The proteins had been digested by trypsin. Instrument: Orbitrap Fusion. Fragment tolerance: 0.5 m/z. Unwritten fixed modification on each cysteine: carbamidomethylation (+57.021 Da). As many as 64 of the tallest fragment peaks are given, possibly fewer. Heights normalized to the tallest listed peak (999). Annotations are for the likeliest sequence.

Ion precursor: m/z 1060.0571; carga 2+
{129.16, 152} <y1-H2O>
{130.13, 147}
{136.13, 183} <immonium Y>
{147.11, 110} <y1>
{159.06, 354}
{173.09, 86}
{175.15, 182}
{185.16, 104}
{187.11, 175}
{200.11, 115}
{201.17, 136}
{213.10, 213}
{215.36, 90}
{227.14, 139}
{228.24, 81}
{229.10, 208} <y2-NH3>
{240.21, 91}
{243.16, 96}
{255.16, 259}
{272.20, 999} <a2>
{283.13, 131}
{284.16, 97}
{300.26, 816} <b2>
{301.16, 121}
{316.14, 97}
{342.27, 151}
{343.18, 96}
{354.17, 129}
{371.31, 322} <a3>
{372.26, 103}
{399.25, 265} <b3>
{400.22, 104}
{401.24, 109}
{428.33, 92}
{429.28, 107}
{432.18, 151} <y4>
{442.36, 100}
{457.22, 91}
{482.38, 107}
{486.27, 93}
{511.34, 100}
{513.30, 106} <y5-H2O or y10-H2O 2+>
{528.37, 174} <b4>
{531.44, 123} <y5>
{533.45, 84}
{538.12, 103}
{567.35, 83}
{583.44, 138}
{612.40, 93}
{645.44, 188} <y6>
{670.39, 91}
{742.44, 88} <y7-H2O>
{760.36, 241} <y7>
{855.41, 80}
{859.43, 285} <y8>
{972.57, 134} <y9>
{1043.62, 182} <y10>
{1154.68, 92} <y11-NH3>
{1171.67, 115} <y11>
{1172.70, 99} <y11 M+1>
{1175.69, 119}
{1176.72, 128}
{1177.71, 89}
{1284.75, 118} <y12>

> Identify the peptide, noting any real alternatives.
{"WIVEYGSLQALVDNVDAVK": 0.99}